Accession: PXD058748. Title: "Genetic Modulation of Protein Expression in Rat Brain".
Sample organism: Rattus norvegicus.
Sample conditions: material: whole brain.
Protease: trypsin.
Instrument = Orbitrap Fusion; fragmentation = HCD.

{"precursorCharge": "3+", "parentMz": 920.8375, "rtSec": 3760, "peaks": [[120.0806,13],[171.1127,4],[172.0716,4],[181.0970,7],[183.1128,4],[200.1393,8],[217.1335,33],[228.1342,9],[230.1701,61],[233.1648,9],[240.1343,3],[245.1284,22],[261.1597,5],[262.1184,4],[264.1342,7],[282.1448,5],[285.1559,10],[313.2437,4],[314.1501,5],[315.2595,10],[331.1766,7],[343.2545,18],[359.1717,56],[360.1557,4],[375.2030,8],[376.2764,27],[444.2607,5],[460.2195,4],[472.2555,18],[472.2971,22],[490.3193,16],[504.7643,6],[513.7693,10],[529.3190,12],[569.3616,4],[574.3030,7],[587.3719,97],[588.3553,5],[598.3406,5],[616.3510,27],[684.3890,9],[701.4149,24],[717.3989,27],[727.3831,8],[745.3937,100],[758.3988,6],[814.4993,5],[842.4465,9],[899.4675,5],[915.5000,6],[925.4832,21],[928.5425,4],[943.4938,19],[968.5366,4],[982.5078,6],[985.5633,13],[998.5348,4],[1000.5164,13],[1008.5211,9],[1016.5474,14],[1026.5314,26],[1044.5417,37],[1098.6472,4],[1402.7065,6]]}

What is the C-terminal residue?
K, lysine.

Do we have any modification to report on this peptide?
Yes, this peptide has a TMT 6/10/11-plex tag on the N-terminus and a TMT 6/10/11-plex tag on K21.

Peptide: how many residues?
Length: 21 residues.

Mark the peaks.
376.2764 y1
490.3193 y2
587.3719 y3
701.4149 y4
814.4993 y5
928.5425 y6
985.5633 y7
1098.6472 y8
343.2545 b1
472.2971 b2
529.3190 b3
616.3510 b4
745.3937 b5
842.4465 b6
943.4938 b7
1044.5417 b8
1402.7065 b11
569.3616 y3-H2O
684.3890 y4-NH3
968.5366 y7-NH3
598.3406 b4-H2O
727.3831 b5-H2O
925.4832 b7-H2O
1026.5314 b8-H2O
315.2595 a1
588.3553 a4
717.3989 a5
915.5000 a7
1016.5474 a8
171.1127 internal IG
172.0716 internal GN
200.1393 internal NL-CO
217.1335 internal PF-CO
228.1342 internal NL
233.1648 internal LF-CO
245.1284 internal PF
261.1597 internal LF
262.1184 internal FN
285.1559 internal IGN
359.1717 internal PFN
375.2030 internal FNL
460.2195 internal TPFN
472.2555 internal PFNL
120.0806 imm F
230.1701 whole tag

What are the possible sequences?
  [TMT6plex]-IEGSEPTTPFNLFIGNLNPNK[TMT6plex] (99%)